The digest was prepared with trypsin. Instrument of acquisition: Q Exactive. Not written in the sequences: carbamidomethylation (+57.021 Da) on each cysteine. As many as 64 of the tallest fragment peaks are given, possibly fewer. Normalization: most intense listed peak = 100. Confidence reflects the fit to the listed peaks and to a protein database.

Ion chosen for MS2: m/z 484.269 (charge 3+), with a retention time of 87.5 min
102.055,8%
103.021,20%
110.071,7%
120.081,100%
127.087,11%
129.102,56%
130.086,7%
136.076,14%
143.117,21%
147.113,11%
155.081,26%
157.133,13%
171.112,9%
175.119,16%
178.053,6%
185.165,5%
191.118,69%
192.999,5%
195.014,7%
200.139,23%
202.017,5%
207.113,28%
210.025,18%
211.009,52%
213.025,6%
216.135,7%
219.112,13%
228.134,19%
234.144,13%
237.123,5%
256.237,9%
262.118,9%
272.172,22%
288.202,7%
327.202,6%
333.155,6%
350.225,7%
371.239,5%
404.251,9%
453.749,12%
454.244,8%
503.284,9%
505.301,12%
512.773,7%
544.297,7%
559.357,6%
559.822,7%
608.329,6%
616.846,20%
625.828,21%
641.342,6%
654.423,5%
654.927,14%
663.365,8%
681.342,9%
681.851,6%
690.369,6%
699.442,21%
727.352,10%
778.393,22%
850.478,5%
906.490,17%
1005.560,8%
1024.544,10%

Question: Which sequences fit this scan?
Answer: AFNLVKDSATGLSK [very strong, 99%]

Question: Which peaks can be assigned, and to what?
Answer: 120.081 = F immonium; 129.102 = y1-H2O; 130.086 = y1-NH3; 147.113 = y1; 191.118 = a2; 216.135 = y2-H2O; 219.112 = b2; 234.144 = y2; 327.202 = int(NLV); 333.155 = b3; 404.251 = y4; 453.749 = y9++; 503.284 = y10++; 505.301 = y5; 559.822 = y11++; 608.329 = y12-NH3++; 616.846 = y12++; 663.365 = y7; 690.369 = y13++; 778.393 = y8; 906.490 = y9; 1005.560 = y10